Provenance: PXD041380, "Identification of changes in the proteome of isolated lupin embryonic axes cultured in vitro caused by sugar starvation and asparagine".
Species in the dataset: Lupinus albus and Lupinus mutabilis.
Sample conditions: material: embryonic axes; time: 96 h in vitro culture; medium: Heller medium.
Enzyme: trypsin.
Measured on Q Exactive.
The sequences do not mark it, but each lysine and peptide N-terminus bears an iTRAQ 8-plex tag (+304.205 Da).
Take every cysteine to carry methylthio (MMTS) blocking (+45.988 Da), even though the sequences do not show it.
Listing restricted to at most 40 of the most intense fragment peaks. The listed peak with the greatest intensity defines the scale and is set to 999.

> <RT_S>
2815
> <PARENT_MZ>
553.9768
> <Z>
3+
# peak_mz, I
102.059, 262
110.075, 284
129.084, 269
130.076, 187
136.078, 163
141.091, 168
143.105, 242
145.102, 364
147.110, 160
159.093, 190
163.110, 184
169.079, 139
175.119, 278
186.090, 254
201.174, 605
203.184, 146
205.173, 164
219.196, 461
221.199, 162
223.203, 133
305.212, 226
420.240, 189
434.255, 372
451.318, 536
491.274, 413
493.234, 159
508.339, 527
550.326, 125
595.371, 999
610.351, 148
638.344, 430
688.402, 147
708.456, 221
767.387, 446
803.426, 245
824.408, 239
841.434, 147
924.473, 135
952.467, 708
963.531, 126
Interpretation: EGFEGQISGK (prob. 99%)
PTMs: only the fixed ones | Mass error: -0.2 ppm | Bonds covered: 9 of 9 | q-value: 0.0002
Marked peaks: 451.32 = y1, 508.34 = y2, 595.37 = y3, 708.46 = y4, 434.26 = b1, 491.27 = b2, 638.34 = b3, 767.39 = b4, 824.41 = b5, 952.47 = b6, 610.35 = a3, 924.47 = a6, 305.21 = cleaved tag